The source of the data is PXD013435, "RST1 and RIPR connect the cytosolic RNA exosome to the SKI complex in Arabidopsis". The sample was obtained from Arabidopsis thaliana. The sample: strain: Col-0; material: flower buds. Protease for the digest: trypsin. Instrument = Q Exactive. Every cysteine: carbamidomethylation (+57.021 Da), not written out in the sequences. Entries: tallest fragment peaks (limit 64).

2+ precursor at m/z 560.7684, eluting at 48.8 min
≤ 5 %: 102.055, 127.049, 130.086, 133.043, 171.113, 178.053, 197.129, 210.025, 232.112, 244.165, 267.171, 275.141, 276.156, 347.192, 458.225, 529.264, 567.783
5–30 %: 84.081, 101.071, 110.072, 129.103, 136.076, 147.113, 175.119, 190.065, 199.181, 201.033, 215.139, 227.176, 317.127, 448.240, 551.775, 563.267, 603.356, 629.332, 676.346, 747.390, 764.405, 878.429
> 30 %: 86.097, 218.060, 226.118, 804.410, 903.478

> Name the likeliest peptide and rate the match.
GCVGALDTAEK
ID confidence: 0.99

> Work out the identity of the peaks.
147.11: y1 +K; 276.16: y2 +E; 347.19: y3 +A; 448.24: y4 +T; 563.27: y5 +D; 676.35: y6 +L; 747.39: y7 +A; 804.41: y8 +G; 903.48: y9 +V; 218.06: b2 +GC; 317.13: b3 +V; 129.10: y1-H2O; 130.09: y1-NH3; 190.07: a2; 84.08: imm(K-NH3); 86.10: imm(L/I); 102.06: imm(E); 133.04: imm(C(cam))

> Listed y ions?
y1, y2, y3, y4, y5, y6, y7, y8 and y9.

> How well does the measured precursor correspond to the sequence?
The theoretical value, m/z 560.7688, yields a relative error of -0.7 ppm.

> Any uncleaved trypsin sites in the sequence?
None.

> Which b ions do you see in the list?
b2 and b3.